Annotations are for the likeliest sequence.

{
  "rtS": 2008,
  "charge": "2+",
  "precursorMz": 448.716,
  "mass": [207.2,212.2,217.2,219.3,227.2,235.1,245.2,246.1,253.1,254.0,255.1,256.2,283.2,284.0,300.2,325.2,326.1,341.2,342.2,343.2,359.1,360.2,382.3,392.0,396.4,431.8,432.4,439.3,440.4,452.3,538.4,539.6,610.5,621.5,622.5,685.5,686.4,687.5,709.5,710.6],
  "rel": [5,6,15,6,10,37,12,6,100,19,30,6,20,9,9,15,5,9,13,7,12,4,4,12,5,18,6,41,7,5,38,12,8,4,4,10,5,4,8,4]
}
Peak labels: y_2 +PH at 253.1 | y_3 +E at 382.3 | y_4 +G at 439.3 | y_5 +V at 538.4 | y_6 +F at 685.5 | y_7²⁺ +P at 392.0 | b_2 +NP at 212.2 | b_3 +F at 359.1 | y_2-H2O at 235.1 | b_3-H2O at 341.2 | b_3-NH3 at 342.2 | y_5 M+1 at 539.6 | y_6 M+1 at 686.4
Possible identities:
* NPFVGEPH (0.99)
Modified residues: none
Molecular formula: C41H57N11O12
Calculated mass: 895.4188 Da
Intensity explained: 55%
Bonds covered: 6 of 7
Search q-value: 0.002
Termini: one end was not made by the enzyme

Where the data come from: The sample under study is from Arabidopsis thaliana. Experimental condition: genotype: DCS4 overexpression (Flag tag); treatment: immunoprecipitation bait DCS4 (Flag tag). Digest: trypsin. The spectra come from Orbitrap Fusion, and fragmentation was by HCD. Fragment masses are of low resolution, good to about 0.5 m/z.